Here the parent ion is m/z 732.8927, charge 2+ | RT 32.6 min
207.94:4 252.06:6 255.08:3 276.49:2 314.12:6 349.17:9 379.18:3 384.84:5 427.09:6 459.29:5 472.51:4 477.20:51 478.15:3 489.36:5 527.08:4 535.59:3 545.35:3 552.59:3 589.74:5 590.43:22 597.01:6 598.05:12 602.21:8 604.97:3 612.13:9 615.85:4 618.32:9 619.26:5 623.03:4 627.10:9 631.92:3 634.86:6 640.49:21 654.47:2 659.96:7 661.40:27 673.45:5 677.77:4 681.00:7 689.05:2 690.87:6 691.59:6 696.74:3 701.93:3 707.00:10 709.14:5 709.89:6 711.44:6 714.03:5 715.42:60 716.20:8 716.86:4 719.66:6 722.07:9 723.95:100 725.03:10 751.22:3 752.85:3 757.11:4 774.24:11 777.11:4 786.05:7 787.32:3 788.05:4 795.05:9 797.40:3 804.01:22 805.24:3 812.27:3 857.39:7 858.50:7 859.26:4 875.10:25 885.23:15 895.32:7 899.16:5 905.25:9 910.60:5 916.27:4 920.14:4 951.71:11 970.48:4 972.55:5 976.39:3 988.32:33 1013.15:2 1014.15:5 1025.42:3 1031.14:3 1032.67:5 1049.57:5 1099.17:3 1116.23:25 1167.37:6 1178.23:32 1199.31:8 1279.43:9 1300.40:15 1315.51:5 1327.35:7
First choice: GQTFEQIALQTTK
Assignment confidence: 99%
Chemical formula: C64H105N17O22
Precursor error: +6.0 ppm
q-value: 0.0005
Organism: Trichococcus patagoniensis
Observed mass: 1463.771 Da
Assignments: 349.17 is y3, 477.20 is y4, 661.40 is y6, 774.24 is y7, 1178.23 is y10, 1279.43 is y11, 640.49 is y11^2, 804.01 is b7, 875.10 is b8, 988.32 is b9, 1116.23 is b10, 885.23 is y8-NH3, 1199.31 is b11-H2O, 1300.40 is b12-H2O, 723.95 is parent-H2O^2, 478.15 is y4 isotope

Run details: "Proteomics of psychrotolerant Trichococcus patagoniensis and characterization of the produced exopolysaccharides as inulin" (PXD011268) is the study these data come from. The sample was prepared from Trichococcus patagoniensis. Sample conditions: strain: DSM 18806T; material: cells; treatment: growth at 30 °C; extract: French press lysate, in-gel tryptic digest; fraction: gel slice c. Enzyme: trypsin. Peptides were fragmented with CID and the spectra were recorded on LTQ Orbitrap. Fragment tolerance: 0.5 m/z.